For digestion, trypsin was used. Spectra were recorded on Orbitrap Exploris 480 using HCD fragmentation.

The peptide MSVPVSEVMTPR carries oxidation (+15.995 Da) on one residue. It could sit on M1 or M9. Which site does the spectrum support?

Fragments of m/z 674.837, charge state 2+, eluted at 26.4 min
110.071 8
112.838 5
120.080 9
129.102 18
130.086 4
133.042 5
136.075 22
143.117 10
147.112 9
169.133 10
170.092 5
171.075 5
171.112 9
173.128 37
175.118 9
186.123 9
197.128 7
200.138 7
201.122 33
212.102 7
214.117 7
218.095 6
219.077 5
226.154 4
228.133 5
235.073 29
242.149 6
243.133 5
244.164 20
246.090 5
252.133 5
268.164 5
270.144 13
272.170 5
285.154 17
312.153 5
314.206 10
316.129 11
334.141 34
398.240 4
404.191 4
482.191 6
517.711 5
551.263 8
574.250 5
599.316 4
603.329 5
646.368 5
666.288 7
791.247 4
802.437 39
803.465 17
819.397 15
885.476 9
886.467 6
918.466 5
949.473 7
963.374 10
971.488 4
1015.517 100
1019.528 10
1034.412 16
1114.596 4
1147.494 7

Take b2 at 235.073, b3 at 334.141 and y9 at 1015.517: this evidence fits M1 and not M9. Answer: M1 (M(ox)SVPVSEVMTPR).

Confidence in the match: 99%
Fragment matches: b2-CH4SO (171.075) | y1 (175.118) | b2 (235.073) | b3-CH4SO (270.144) | y2 (272.170) | b3-H2O (316.129) | b3 (334.141) | y5 (603.329) | y7 (819.397) | y8 (918.466) | y9 (1015.517) | y10 (1114.596)